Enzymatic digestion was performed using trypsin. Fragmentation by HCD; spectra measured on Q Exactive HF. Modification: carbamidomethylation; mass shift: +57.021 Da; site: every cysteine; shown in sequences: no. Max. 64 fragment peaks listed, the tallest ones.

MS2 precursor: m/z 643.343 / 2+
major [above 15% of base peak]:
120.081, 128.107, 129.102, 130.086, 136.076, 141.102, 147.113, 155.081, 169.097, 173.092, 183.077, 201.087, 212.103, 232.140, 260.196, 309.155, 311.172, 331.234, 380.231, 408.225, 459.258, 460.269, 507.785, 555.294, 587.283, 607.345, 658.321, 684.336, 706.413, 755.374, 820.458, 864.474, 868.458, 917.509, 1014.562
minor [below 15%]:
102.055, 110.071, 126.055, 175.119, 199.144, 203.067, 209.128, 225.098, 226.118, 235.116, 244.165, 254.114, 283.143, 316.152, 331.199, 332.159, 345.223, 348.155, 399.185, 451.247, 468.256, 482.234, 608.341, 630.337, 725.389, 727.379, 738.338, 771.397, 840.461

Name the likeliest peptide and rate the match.
EAAPPNVFEALK
Match probability: 0.99

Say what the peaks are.
102.055 a1, 120.081 immonium F, 129.102 y1-18, 130.086 y1-17, 141.102 int. AP-28, 147.113 y1, 169.097 int. AP, 173.092 a2, 183.077 b2-18, 201.087 b2, 212.103 int. PN, 254.114 b3-18, 260.196 y2, 309.155 int. PPN, 311.172 int. PNV, 331.234 y3, 348.155 int. FEA, 408.225 int. PPNV, 459.258 y8^2+, 507.785 y9^2+, 555.294 int. PPNVF, 587.283 int. PNVFE, 607.345 y5, 658.321 int. PNVFEA, 684.336 int. PPNVFE, 706.413 y6, 820.458 y7, 917.509 y8, 1014.562 y9

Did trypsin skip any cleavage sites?
No.